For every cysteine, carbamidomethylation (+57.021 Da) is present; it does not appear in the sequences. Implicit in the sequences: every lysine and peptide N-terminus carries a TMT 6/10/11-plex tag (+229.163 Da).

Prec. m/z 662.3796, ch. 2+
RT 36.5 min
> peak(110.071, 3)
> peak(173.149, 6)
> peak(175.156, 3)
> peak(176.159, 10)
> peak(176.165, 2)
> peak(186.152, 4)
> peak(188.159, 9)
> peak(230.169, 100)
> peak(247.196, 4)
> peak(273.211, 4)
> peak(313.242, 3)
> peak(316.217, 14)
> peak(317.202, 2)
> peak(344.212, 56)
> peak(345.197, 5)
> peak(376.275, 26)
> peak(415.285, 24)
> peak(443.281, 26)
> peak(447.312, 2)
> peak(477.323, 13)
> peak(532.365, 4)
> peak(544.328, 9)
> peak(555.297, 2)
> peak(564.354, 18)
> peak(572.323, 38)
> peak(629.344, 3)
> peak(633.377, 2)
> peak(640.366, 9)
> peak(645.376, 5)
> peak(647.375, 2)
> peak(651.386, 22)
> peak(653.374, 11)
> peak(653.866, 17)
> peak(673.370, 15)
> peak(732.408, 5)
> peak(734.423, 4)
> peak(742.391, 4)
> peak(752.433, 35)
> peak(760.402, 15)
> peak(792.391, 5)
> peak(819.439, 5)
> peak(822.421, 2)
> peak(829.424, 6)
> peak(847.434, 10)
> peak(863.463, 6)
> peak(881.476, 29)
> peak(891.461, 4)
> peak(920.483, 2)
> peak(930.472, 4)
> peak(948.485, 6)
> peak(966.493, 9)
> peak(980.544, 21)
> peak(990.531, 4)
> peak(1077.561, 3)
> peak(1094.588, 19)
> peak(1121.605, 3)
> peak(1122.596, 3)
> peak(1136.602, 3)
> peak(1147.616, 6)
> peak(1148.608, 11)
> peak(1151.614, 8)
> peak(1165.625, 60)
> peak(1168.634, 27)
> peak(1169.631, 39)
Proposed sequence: NVETSSTK
ID confidence: 99%
Mods: only the fixed ones
Calculated monoisotopic mass: 1322.7447 Da
Precursor mass error: -0.1 ppm
Bond coverage: 7 of 7
Fragment assignments: 230.169 intact tag | 316.217 a1 | 344.212 b1 | 376.275 y1 | 415.285 a2 | 443.281 b2 | 477.323 y2 | 544.328 a3 | 555.297 b3-NH3 | 564.354 y3 | 572.323 b3 | 633.377 y4-H2O | 645.376 a4 | 651.386 y4 | 653.374 precursor-H2O++ | 653.866 precursor-NH3++ | 673.370 b4 | 732.408 a5 | 734.423 y5-H2O | 742.391 b5-H2O | 752.433 y5 | 760.402 b5 | 819.439 a6 | 829.424 b6-H2O | 847.434 b6 | 863.463 y6-H2O | 881.476 y6 | 920.483 a7 | 930.472 b7-H2O | 948.485 b7 | 980.544 y7

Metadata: The sample is from Drosophila melanogaster. Conditions of this sample: material: embryos; time: 18-24 h after egg laying; extract: anti-HA immunoprecipitation; mixed conditions: BRWD3-HA IP and Oregon-R control IP, 3 replicates each. Proteins were proteolysed with trypsin. Instrument used: Orbitrap Fusion. Fragmentation used: HCD.